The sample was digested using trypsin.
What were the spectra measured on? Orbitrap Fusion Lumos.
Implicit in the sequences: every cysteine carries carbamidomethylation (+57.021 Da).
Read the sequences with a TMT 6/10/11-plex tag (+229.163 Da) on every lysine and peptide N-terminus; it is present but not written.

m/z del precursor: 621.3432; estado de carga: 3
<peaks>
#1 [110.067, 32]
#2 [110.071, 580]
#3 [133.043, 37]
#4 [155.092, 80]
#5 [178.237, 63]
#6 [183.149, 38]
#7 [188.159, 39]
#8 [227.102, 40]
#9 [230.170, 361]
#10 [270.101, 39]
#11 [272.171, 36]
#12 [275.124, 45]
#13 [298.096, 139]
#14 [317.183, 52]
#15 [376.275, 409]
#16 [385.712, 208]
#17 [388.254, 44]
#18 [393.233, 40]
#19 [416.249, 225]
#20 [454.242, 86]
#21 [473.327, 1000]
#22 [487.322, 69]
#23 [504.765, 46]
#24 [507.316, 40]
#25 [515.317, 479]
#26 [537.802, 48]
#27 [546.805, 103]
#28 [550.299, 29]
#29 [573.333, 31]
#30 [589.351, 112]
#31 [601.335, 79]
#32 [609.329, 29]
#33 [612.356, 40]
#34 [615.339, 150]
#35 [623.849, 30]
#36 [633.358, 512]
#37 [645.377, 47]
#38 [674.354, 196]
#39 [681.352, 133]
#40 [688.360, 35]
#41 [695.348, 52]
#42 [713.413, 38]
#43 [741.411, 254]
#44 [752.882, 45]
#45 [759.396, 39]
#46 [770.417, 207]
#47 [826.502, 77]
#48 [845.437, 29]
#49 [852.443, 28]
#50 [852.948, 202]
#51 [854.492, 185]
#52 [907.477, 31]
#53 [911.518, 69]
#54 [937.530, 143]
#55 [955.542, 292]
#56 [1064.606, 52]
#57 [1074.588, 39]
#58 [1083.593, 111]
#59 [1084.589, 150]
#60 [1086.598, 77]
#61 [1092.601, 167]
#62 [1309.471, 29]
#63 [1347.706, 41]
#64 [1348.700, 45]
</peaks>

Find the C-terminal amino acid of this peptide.
It is lysine (K).

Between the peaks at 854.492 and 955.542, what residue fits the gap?
Between the peaks lies a gap of 101.050, matching threonine (T), for which the residue mass is 101.048.

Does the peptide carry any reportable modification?
No.

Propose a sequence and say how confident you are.
WVPEITHHCPK - confident

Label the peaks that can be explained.
* 110.07 = imm. H
* 133.04 = imm. C(cam)
* 227.10 = int PE
* 230.17 = intact tag
* 270.10 = int HC-CO
* 275.12 = int HH
* 298.10 = int HC
* 317.18 = y3++
* 376.28 = y1
* 385.71 = y4++
* 388.25 = a1
* 416.25 = b1
* 454.24 = y5++
* 473.33 = y2
* 487.32 = a2
* 504.77 = y6++
* 515.32 = b2
* 537.80 = b7-H2O++
* 546.81 = b7++
* 615.34 = b8++
* 633.36 = y3
* 674.35 = y9++
* 695.35 = b9++
* 713.41 = a4
* 741.41 = b4
* 770.42 = y4
* 826.50 = a5
* 854.49 = b5
* 907.48 = y5
* 937.53 = b6-H2O
* 955.54 = b6
* 1064.61 = a7
* 1074.59 = b7-H2O
* 1092.60 = b7
* 1347.71 = y9
* 1348.70 = y9 13C